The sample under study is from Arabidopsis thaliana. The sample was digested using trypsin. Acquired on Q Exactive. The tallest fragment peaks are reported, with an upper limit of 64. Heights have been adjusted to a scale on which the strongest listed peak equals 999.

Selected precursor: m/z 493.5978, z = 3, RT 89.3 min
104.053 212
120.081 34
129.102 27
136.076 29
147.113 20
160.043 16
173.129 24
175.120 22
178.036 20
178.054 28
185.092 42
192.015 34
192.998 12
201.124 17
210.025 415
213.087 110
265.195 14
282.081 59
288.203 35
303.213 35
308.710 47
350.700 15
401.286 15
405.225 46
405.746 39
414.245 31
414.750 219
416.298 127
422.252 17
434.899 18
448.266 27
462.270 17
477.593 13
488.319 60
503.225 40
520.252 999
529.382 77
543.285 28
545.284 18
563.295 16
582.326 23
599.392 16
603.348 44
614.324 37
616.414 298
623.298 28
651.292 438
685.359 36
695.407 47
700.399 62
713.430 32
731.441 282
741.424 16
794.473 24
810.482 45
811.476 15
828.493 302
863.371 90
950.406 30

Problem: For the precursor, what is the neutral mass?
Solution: Neutral mass = 3 × (m/z − 1.00728) = 1477.772 Da.

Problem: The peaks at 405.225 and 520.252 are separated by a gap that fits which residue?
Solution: That is a gap of 115.027, so it matches aspartate (D) (residue mass 115.027).

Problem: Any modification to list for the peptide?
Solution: No modifications to list.

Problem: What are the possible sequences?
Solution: RTFDMPDSLIRK (0.99)

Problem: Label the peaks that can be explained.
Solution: 104.053 (immonium M), 120.081 (immonium F), 129.102 (y1-H2O), 147.113 (y1), 173.129 (internal-SL-CO), 185.092 (internal-PD-CO), 201.124 (internal-SL), 213.087 (internal-PD), 265.195 (y4 2+), 303.213 (y2), 308.710 (y5 2+), 405.225 (b3), 405.746 (y7-H2O 2+), 414.750 (y7 2+), 416.298 (y3), 503.225 (b4-NH3), 520.252 (b4), 529.382 (y4), 599.392 (y5-NH3), 616.414 (y5), 623.298 (a5), 651.292 (b5), 713.430 (y6-H2O), 731.441 (y6), 810.482 (y7-H2O), 828.493 (y7), 863.371 (b7), 950.406 (b8)

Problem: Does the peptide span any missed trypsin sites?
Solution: No cut occurred after R1 and R11, so the count is 2.